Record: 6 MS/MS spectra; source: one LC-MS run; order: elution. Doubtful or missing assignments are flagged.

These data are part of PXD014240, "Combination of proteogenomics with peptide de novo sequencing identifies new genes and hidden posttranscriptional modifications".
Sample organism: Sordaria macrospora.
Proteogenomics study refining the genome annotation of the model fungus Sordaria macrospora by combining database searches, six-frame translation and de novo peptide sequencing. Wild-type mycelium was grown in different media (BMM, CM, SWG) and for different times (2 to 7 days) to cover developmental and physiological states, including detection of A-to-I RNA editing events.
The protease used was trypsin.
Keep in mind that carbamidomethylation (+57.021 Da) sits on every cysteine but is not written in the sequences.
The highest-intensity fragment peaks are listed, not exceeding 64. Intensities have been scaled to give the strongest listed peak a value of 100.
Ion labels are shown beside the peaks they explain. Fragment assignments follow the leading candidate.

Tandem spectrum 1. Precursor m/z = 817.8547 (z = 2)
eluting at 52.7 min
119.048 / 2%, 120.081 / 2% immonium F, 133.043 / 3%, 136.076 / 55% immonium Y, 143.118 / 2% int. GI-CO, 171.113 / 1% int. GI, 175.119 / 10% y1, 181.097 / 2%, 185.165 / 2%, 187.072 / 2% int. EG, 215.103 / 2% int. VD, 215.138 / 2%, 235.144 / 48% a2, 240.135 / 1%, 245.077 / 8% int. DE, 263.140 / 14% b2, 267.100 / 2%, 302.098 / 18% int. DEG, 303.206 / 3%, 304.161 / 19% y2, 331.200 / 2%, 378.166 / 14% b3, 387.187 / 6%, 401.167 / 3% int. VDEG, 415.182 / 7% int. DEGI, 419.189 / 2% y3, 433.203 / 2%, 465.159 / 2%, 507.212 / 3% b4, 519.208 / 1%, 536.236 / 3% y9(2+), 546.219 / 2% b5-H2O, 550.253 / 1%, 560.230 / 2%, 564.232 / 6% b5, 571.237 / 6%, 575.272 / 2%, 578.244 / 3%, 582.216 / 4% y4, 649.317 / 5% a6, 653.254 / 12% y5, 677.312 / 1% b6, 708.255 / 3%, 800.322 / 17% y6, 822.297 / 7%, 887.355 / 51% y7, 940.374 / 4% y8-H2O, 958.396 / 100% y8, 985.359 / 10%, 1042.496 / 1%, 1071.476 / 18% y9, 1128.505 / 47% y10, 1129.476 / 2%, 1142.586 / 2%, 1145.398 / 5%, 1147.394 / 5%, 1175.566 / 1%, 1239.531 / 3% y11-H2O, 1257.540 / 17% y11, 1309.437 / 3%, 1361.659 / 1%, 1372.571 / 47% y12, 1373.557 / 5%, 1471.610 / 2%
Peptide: YVDEGIASFAM(diox)DER
ID confidence: 90%
Error: +1.1 ppm
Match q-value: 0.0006
Taxon: Sordaria macrospora
Observed mass: 1633.695 Da

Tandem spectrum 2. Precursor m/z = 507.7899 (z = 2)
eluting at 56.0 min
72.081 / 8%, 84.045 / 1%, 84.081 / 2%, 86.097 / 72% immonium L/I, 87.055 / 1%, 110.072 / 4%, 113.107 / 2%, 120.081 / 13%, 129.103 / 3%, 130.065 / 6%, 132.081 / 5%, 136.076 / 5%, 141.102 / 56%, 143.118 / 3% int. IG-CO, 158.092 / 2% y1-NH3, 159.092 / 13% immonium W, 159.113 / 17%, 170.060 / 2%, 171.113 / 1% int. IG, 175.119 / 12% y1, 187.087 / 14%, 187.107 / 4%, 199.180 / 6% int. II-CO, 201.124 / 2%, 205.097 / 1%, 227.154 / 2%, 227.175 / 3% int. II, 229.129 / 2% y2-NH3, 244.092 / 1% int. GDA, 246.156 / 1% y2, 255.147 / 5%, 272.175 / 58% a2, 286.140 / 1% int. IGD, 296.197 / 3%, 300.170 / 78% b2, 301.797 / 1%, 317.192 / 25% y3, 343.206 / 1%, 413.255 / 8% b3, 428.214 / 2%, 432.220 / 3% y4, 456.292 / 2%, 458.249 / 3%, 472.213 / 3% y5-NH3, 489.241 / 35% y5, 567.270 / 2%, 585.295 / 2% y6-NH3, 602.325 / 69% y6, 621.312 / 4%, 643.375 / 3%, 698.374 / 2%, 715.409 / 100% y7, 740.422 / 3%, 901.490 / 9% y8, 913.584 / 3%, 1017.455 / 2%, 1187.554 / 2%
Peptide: IWIIGDAAR
ID confidence: 99%
Error: -0.6 ppm
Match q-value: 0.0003
Taxon: Sordaria macrospora
Observed mass: 1013.565 Da

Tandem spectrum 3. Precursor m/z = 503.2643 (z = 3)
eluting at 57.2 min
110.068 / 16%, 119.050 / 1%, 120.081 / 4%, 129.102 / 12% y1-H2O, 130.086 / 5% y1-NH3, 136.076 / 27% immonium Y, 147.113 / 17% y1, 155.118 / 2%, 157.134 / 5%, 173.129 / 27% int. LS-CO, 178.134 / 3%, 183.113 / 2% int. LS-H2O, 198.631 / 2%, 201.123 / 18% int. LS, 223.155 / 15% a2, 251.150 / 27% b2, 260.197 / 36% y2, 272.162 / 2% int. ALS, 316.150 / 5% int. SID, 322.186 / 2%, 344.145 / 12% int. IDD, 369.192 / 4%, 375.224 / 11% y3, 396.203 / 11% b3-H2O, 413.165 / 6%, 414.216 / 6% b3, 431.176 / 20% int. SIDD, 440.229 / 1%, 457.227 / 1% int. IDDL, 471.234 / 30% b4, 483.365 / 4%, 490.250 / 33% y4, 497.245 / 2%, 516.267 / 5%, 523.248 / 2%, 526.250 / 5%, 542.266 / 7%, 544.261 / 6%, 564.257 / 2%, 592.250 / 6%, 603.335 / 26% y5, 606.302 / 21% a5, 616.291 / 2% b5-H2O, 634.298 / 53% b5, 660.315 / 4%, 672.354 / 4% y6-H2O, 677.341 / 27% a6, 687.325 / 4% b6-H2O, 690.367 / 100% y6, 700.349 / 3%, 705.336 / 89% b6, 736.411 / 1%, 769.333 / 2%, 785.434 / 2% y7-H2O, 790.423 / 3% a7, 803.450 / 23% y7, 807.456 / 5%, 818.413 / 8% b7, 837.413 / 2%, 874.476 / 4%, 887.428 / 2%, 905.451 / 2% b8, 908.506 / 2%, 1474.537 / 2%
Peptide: HLYGYALSIDDLK
ID confidence: 99%
Error: -0.5 ppm
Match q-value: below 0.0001
Taxon: Sordaria macrospora
Observed mass: 1506.771 Da

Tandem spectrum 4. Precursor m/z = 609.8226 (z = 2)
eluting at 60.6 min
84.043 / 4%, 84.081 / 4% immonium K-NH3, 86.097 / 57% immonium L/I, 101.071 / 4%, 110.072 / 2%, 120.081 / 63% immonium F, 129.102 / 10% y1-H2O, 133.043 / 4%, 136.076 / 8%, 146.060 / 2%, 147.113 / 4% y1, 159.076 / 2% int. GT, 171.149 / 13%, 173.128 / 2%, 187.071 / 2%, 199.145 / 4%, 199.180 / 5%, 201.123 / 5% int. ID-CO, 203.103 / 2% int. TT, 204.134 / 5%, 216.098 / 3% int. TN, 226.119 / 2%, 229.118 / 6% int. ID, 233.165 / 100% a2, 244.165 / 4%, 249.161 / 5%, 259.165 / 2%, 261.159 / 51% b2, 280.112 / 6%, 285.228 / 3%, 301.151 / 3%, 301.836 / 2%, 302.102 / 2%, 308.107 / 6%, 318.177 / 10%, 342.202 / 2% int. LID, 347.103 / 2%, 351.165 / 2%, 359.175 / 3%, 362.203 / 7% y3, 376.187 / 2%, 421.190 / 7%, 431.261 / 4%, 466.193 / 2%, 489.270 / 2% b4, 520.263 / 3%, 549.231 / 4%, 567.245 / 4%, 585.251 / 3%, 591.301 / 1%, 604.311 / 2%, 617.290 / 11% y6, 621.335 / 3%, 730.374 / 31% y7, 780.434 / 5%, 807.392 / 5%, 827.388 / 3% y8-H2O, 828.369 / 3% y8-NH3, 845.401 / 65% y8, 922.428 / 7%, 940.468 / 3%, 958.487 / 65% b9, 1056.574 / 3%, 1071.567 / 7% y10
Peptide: FLIDLD(-h2o)GTTNK
ID confidence: 70%
Other candidates: something unlisted (30%)
Observed mass: 1217.631 Da

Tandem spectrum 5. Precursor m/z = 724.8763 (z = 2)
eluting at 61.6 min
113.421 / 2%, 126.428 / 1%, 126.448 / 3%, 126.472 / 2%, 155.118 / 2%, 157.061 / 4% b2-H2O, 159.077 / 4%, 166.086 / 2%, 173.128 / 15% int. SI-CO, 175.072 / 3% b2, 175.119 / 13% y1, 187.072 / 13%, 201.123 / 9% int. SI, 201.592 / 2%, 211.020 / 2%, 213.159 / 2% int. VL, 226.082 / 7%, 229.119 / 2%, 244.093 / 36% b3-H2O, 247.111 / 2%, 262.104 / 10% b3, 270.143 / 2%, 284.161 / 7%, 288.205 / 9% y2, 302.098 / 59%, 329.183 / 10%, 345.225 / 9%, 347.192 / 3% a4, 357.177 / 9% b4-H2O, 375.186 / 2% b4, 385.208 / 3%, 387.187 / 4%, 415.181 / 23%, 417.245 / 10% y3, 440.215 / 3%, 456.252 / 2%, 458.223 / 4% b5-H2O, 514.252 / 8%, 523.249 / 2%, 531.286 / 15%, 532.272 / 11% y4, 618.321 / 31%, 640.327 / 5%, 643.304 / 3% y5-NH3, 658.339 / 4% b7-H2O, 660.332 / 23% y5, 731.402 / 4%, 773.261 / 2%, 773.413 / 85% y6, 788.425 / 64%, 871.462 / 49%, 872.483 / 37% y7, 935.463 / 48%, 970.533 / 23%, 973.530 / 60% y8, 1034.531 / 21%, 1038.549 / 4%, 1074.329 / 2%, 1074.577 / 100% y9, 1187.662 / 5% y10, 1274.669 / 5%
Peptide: SSSITTVLQDELR
ID confidence: 90%
Error: -9.5 ppm
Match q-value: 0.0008
Taxon: Sordaria macrospora
Observed mass: 1447.738 Da

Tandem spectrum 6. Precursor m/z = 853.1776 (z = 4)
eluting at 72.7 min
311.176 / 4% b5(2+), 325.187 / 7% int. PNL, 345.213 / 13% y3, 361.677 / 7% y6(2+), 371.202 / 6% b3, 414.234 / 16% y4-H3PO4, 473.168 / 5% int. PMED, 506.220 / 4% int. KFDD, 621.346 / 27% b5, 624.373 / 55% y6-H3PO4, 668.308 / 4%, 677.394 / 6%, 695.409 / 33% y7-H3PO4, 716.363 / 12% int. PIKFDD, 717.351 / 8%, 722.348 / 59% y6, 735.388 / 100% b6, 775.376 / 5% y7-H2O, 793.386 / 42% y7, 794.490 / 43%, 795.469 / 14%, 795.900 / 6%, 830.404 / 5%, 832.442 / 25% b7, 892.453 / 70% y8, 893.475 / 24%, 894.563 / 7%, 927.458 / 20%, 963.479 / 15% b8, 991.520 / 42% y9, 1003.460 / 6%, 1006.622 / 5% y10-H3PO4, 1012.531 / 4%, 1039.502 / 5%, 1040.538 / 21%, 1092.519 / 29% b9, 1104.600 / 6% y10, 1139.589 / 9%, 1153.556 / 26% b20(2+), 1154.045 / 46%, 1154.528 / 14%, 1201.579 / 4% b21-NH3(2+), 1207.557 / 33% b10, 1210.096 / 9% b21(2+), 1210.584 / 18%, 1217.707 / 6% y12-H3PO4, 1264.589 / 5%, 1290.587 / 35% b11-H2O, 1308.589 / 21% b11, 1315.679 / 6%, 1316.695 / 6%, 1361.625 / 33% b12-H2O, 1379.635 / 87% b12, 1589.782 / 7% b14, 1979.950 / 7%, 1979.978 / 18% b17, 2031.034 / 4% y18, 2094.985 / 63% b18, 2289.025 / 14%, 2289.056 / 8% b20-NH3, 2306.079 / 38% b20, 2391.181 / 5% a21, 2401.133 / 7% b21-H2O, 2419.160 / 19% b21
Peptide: VRDLHNPMEDTAPIKFDDPNLVVAPLS(ph)PTK
ID confidence: 98%
Error: +0.7 ppm
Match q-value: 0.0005
Taxon: Sordaria macrospora
Observed mass: 3408.681 Da